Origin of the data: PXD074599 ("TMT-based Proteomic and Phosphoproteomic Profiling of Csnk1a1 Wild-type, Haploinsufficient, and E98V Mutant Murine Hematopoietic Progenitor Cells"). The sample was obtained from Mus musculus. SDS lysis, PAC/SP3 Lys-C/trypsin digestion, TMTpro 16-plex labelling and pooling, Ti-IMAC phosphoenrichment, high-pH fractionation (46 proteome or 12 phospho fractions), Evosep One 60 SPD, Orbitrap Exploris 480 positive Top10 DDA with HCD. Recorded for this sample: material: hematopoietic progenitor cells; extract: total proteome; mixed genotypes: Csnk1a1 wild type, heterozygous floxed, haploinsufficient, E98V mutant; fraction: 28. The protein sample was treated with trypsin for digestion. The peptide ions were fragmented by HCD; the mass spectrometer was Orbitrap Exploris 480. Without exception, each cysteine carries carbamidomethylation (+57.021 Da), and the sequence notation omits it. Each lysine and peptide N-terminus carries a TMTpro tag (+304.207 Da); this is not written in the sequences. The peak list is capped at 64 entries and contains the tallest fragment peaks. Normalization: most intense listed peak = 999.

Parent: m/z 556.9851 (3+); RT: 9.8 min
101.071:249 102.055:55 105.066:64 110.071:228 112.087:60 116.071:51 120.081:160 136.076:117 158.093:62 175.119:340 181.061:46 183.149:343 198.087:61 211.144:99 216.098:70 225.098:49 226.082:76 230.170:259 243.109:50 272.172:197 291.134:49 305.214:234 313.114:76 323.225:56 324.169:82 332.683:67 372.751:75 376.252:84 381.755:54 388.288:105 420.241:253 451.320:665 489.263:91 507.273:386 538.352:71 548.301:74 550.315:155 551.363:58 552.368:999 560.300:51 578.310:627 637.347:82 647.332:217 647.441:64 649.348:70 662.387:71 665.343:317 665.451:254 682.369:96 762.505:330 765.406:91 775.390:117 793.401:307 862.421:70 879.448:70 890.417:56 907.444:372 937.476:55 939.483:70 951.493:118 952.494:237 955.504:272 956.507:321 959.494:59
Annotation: 451.320 = y1; 552.368 = y2; 665.451 = y3; 762.505 = y4; 381.755 = y4^2; 420.241 = b1; 507.273 = b2; 578.310 = b3; 665.343 = b4; 793.401 = b5; 907.444 = b6; 647.441 = y3-H2O; 372.751 = y4-H2O^2; 489.263 = b2-H2O; 560.300 = b3-H2O; 647.332 = b4-H2O; 775.390 = b5-H2O; 890.417 = b6-NH3; 550.315 = a3; 637.347 = a4; 765.406 = a5; 879.448 = a6; 183.149 = PL-CO internal; 198.087 = SQ-H2O internal; 211.144 = PL internal; 216.098 = SQ internal; 243.109 = QN internal; 101.071 = Imm-Q; 305.214 = whole tag
What it could be:
  DSASQNPLTK | 99%
Chemical formula: C59[13C]14H123N15[15N]4O24 | Theoretical neutral mass: 1667.9339 Da | Explained intensity: 63% | Bonds covered: 9 of 9 | Residues whose order the peaks leave open: none